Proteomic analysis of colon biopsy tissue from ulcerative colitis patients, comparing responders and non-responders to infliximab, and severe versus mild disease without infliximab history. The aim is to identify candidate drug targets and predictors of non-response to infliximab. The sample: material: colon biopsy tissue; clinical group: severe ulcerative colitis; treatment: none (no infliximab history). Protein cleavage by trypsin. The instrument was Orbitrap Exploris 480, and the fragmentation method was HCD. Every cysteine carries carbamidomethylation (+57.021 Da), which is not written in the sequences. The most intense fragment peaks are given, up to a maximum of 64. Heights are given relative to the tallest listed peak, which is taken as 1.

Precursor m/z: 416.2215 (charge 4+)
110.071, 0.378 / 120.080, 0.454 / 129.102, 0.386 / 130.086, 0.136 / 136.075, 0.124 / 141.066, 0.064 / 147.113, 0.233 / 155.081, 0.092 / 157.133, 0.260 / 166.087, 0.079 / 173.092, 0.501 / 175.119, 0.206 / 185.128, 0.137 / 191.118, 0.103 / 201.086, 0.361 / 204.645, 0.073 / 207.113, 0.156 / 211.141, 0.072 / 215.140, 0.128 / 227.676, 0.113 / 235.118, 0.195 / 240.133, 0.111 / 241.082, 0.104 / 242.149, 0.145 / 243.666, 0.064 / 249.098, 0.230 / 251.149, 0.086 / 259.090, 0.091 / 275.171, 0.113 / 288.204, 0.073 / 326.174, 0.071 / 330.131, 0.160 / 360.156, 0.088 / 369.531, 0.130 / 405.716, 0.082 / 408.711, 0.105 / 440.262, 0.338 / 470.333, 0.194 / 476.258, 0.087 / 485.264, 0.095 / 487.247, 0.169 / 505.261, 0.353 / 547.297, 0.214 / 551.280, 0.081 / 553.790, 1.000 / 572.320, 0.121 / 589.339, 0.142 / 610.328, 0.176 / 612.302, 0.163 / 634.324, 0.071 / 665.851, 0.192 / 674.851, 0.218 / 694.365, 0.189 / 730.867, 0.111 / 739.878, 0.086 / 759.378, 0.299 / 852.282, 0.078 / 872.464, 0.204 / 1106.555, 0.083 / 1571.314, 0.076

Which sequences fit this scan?
1) LAEELPHIHAFEQK, probability 99%

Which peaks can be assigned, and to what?
110.071 imm. H; 120.080 imm. F; 129.102 y1-H2O; 130.086 y1-NH3; 147.113 y1; 157.133 a2; 173.092 internal-AE-CO; 185.128 b2; 201.086 internal-AE; 235.118 internal-PH; 241.082 internal-EE-H2O; 251.149 internal-HI; 259.090 internal-EE; 275.171 y2; 330.131 internal-AEE; 369.531 y9+++; 485.264 internal-PHIH; 505.261 y8++; 547.297 b10-H2O++; 551.280 y4; 553.790 y9++; 610.328 y10++; 665.851 y11-H2O++; 674.851 y11++; 694.365 b12++; 730.867 y12-NH3++; 759.378 y6; 872.464 y7; 1106.555 y9

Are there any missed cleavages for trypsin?
None.

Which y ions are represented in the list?
y1, y2, y4, y6, y7, y8, y9, y10 and y11.